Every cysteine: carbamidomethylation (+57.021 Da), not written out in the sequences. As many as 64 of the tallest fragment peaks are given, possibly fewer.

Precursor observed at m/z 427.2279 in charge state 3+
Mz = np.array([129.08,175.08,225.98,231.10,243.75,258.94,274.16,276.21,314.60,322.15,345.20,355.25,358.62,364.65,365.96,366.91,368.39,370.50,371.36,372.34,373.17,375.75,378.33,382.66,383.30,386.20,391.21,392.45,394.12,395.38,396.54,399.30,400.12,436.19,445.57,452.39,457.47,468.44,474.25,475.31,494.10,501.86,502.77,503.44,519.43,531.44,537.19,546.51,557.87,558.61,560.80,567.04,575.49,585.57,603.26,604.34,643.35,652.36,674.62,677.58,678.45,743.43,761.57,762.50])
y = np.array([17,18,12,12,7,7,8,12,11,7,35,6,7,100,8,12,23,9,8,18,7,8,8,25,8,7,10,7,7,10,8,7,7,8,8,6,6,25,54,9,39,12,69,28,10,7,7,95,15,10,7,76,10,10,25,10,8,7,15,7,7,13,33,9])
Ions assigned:
175.08,y1
274.16,y2
276.21,b2
345.20,y3
391.21,b3
468.44,b8^2+
474.25,y4
475.31,y4 13C
502.77,y9^2+
567.04,y10^2+
603.26,y5
604.34,y5 13C
Best match: FKDKSAEEAVR 0.99
Mods: none | Calculated mass: 1278.6568 Da | Mass error: +3.9 ppm | Share of listed intensity explained: 32%

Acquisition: The sample analysed here came from Bos taurus. Proteins were cut into peptides with trypsin. Note that the data were acquired on LTQ Orbitrap with CID fragmentation. Fragments were measured at unit resolution, so match them within 0.5 m/z.